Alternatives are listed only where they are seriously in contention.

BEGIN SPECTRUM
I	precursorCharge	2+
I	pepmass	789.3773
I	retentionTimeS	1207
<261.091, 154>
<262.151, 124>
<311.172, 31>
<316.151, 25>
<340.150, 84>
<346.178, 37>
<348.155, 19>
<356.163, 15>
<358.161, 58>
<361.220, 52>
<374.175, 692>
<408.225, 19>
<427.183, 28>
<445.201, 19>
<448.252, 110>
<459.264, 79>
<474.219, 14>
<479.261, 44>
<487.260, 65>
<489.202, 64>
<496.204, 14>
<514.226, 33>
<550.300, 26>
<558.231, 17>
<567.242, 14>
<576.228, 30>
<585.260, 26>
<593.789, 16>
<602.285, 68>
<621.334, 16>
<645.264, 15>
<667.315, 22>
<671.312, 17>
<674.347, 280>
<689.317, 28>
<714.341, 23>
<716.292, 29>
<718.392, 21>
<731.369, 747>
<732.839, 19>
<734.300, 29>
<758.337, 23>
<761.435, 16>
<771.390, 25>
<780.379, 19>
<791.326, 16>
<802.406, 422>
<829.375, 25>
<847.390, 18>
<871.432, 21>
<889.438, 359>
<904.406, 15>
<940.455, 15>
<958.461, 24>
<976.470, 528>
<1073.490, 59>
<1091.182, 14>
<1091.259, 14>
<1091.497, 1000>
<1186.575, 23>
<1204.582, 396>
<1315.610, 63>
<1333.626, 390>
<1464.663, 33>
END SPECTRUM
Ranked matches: {"LMEIDSSAGPESVSR": "99%"}
Modified residues: none
Molecular formula: C64H108N18O26S
Precursor error: -0.2 ppm
Explained intensity: 92%
From protein: Serine/threonine protein kinase (MXAN_6570, Q1CY31)
Location: 314-328
Taxon: Myxococcus xanthus
Observed mass: 1576.740 Da
Termini: one end was not made by the enzyme
Marked peaks:
* 261.091 = internal-ME
* 262.151 = y2
* 316.151 = internal-IDS
* 340.150 = internal-EID-H2O
* 346.178 = a3
* 356.163 = b3-H2O
* 358.161 = internal-EID
* 361.220 = y3
* 374.175 = b3
* 448.252 = y4
* 459.264 = a4
* 487.260 = b4
* 489.202 = internal-MEID
* 593.789 = y12-H2O²⁺
* 602.285 = b5
* 667.315 = y13²⁺
* 671.312 = b6-H2O
* 674.347 = y6
* 689.317 = b6
* 714.341 = y7-NH3
* 731.369 = y7
* 732.839 = y14²⁺
* 758.337 = b7-H2O
* 780.379 = prec-H2O²⁺
* 802.406 = y8
* 829.375 = b8-H2O
* 847.390 = b8
* 871.432 = y9-H2O
* 889.438 = y9
* 904.406 = b9
* 958.461 = y10-H2O
* 976.470 = y10
* 1073.490 = y11-H2O
* 1091.497 = y11
* 1186.575 = y12-H2O
* 1204.582 = y12
* 1315.610 = y13-H2O
* 1333.626 = y13
* 1464.663 = y14

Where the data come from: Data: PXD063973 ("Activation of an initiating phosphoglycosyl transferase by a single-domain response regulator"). The sample was sourced from Myxococcus xanthus DK 1622. Experimental condition: strain: DK1622 background; material: cells. Proteins were proteolysed with trypsin. How were the spectra acquired? On Orbitrap Exploris 480, using HCD.